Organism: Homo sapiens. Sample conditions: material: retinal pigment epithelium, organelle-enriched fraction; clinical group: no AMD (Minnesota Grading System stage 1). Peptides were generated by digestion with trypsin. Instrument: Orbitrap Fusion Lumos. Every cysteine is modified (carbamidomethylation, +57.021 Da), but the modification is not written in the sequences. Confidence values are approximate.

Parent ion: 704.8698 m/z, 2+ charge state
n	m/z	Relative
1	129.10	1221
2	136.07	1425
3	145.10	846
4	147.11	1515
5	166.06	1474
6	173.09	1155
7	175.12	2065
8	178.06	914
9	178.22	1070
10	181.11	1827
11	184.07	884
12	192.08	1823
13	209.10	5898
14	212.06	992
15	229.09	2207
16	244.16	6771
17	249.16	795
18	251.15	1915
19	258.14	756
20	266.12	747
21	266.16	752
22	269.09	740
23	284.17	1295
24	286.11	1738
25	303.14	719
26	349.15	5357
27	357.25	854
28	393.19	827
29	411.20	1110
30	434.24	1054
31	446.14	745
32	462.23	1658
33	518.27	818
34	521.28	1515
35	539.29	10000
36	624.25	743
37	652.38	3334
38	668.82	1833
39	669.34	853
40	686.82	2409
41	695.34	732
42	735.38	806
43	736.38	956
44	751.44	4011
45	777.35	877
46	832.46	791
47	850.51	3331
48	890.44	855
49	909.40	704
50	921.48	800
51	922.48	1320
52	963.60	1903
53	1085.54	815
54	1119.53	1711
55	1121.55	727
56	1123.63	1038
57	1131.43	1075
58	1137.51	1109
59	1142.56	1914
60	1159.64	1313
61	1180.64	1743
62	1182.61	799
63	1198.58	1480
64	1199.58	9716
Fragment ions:
m/z 147.11: y1
m/z 284.17: y2
m/z 539.29: y5
m/z 652.38: y6
m/z 751.44: y7
m/z 850.51: y8
m/z 963.60: y9
m/z 1123.63: y10
m/z 1180.64: y11
m/z 229.09: b2
m/z 286.11: b3
m/z 446.14: b4
m/z 129.10: y1-H2O
m/z 266.16: y2-H2O
m/z 521.28: y5-H2O
m/z 212.06: b2-NH3
m/z 269.09: b3-NH3
m/z 393.19: internal-PGTH
Candidates, best first:
1. NNGCLVVLPGTHK [firm, 99%]
Elemental formula: C60H101N19O18S | Precursor mass error: -3.0 ppm | Cleavages seen: 9 of 12 | From protein: Phytanoyl-CoA dioxygenase, peroxisomal (PHYH, O14832) | Protein positions: 202-214 | Measured neutral mass: 1407.725 Da